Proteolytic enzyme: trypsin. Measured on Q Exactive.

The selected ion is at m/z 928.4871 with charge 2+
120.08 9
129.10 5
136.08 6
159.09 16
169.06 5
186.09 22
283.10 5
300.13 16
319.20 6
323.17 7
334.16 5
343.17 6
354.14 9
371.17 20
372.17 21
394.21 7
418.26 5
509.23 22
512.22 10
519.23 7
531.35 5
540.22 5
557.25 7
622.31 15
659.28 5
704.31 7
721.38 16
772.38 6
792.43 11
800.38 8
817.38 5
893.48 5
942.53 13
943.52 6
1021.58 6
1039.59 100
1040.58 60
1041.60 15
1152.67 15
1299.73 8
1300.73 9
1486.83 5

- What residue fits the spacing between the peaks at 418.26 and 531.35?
  Measured gap 113.09 versus residue mass 113.08: a match to leucine or isoleucine (L/I).

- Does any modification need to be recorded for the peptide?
  No modifications to list.

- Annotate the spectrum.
  120.08 F immonium | 129.10 y1-18 | 159.09 W immonium | 169.06 b2-17 | 186.09 b2 | 283.10 b3-17 | 300.13 b3 | 319.20 y3 | 323.17 int. PPQ | 334.16 int. WF | 343.17 a4 | 354.14 b4-17 | 371.17 b4 | 372.17 int. NAW | 394.21 int. PPQA | 418.26 y4 | 531.35 y5 | 540.22 b5-17 | 557.25 b5 | 704.31 b6 | 800.38 b7-17 | 817.38 b7 | 942.53 y9 | 1021.58 y10-18 | 1039.59 y10 | 1152.67 y11 | 1299.73 y12 | 1300.73 y12 M+1

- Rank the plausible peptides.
  GQNAWFLPPQADIVATK
Estimated confidence: 0.99

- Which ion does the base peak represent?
  m/z 1039.59, ion y10, the last 10 residues (PPQADIVATK), charge 1+.